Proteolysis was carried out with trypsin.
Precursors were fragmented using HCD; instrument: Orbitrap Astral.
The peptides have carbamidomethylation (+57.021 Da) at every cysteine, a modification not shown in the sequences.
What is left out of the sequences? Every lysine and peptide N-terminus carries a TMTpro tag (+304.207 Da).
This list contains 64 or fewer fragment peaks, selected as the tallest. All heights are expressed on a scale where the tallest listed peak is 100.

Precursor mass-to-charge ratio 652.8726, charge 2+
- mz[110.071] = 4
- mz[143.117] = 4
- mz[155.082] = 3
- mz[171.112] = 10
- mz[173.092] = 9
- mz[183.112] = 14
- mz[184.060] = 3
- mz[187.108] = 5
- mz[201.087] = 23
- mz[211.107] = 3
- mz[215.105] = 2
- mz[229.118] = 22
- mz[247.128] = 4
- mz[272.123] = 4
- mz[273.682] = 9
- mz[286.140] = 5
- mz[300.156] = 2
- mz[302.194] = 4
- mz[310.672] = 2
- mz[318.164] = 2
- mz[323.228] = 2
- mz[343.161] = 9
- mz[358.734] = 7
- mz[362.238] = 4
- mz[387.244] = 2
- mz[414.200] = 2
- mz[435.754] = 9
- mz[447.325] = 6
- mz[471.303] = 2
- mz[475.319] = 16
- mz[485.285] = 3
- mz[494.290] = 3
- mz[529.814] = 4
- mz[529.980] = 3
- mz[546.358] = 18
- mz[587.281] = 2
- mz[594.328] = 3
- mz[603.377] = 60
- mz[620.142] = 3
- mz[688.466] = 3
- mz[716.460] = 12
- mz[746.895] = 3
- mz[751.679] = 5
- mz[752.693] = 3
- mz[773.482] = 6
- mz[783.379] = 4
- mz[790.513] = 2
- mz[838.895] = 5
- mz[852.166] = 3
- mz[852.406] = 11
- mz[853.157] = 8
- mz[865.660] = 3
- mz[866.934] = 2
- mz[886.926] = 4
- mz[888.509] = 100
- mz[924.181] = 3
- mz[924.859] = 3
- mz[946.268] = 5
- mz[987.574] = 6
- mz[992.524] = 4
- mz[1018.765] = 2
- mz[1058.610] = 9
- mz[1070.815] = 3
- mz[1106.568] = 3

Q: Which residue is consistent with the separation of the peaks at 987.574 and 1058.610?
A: The gap amounts to 71.036; the matching residue is alanine (A) at residue mass 71.037.

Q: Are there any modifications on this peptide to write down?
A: No, none to report.

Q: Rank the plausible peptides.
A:
* GLAGLGDVAEV 99%

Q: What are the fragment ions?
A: y2 +EV at 247.128, y3 +A at 318.164, b1 +G at 362.238, b2 +L at 475.319, b3 +A at 546.358, b4 +G at 603.377, b5 +L at 716.460, b6 +G at 773.482, b7 +D at 888.509, b8 +V at 987.574, b9 +A at 1058.610, y2-H2O at 229.118, y3-H2O at 300.156, a2 at 447.325, a5 at 688.466, int(GL-CO) at 143.117, int(GL) at 171.112, int(AE-CO) at 173.092, int(AE) at 201.087, int(GDV) at 272.123, int(LGD) at 286.140, int(GLGD) at 343.161

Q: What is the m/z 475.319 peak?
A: mz=475.319; ion=b2; description=the first 2 residues (GL), charge 1+

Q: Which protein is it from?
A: Glycogen phosphorylase, brain form (PYGB, P11216), residues 18 to 28.

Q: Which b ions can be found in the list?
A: b1, b2, b3, b4, b5, b6, b7, b8 and b9.

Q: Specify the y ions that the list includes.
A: y2 and y3.